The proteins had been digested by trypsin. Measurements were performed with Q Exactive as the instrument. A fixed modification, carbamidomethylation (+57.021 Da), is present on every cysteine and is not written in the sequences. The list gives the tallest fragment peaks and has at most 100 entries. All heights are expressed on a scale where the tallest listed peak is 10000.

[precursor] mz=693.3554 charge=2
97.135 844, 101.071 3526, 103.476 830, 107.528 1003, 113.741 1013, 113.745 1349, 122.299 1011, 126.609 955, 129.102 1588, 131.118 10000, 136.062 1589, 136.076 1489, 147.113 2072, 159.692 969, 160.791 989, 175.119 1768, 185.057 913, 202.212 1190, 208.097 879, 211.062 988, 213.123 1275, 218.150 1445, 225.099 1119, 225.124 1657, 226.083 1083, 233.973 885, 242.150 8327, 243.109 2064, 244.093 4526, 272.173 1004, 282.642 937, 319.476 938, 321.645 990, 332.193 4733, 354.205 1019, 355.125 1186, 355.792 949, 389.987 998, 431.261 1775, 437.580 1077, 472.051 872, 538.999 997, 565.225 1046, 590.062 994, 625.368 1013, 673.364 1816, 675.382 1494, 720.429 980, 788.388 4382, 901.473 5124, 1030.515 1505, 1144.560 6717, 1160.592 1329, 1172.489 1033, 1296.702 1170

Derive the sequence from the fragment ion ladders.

Precursor at m/z 693.3554 and 2+, hence neutral mass 1384.696 Da.

y-ion series, C-terminus onward, starting at 19.018 (water plus a proton):
y1 147.113: +128.095 = K
y2 218.150: +71.037 = A
y3 332.193: +114.043 = N
y4 431.261: +99.068 = V
y6 673.364: +242.103 = a gap that may be N + Q (this step gives no order)
y7 788.388: +115.024 = D
y8 901.473: +113.085 = L/I
y9 1030.515: +129.042 = E
y10 1144.560: +114.045 = N
From the final y ion to the full peptide (MH+): 241.14 = a gap that may be L/I + Q (this step gives no order)

Sequence with mass gaps: [gap 241.14]NELD[gap 242.103]VNAK. I and L are not distinguished.

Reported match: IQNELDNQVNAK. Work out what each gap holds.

- IQ: calculated 241.143, observed 241.14
- NQ: calculated 242.102, observed 242.103
The peptide's calculated mass is 1384.695 Da.

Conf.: near certain
Peak identities: y(1) = 147.113; y(2) = 218.150; y(3) = 332.193; y(4) = 431.261; y(6) = 673.364; y(7) = 788.388; y(8) = 901.473; y(9) = 1030.515; y(10) = 1144.560; b(2) = 242.150; y(1)-H2O = 129.102; b(2)-NH3 = 225.124; imm(Q) = 101.071